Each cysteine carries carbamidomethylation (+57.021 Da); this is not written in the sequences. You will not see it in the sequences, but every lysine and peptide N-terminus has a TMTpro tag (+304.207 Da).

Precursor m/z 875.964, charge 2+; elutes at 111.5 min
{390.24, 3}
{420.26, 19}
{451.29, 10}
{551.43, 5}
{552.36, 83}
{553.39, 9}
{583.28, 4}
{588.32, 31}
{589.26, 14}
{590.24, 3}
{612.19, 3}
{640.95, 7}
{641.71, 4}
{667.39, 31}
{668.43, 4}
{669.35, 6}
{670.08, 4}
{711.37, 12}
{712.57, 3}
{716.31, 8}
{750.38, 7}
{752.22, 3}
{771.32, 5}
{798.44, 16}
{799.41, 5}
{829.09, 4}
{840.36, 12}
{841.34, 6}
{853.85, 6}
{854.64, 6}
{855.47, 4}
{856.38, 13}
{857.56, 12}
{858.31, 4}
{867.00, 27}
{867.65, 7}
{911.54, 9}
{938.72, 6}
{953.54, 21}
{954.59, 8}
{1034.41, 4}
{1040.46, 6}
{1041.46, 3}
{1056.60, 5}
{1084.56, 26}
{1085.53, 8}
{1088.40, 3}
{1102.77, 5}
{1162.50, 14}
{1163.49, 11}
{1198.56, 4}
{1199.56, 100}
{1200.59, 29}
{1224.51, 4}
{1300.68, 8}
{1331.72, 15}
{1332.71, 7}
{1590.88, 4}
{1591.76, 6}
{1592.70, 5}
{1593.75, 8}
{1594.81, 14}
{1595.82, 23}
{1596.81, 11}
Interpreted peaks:
- b1, 420.26
- y1, 451.29
- y2, 552.36
- y2 13C, 553.39
- b2, 583.28
- y3, 667.39
- y3 13C, 668.43
- b3, 711.37
- y4, 798.44
- y4 13C, 799.41
- b4, 840.36
- b4 13C, 841.34
- precursor-H2O 2+, 867.00
- y5, 911.54
- b5, 953.54
- b5 13C, 954.59
- y6, 1040.46
- y6 13C, 1041.46
- a6, 1056.60
- b6, 1084.56
- b6 13C, 1085.53
- b7, 1199.56
- b7 13C, 1200.59
- b8, 1300.68
- y8, 1331.72
- y8 13C, 1332.71
Plausible peptides: {"DYQELMN[Deamidated]TK": 0.99}
PTMs: deamidation on N7; Elemental formula: C64[13C]14H125N13[15N]4O25S; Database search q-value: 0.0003; Protein: Keratin, type II cytoskeletal 1 (KRT1, P04264); Residues: 464-472

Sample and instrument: Source species: Homo sapiens. Biotin labeling (500 µM, 1 h), streptavidin pulldown, on-bead trypsin digestion, TMT10plex labeling, high-pH reversed-phase fractionation into 8 fractions; nano-LC C18 on Orbitrap Fusion with multinotch SPS-MS3; Proteome Discoverer 2.4. Protease used: trypsin. The instrument in this experiment was Orbitrap Fusion; ions were fragmented by CID. MS2 resolution: low (0.5 m/z tolerance).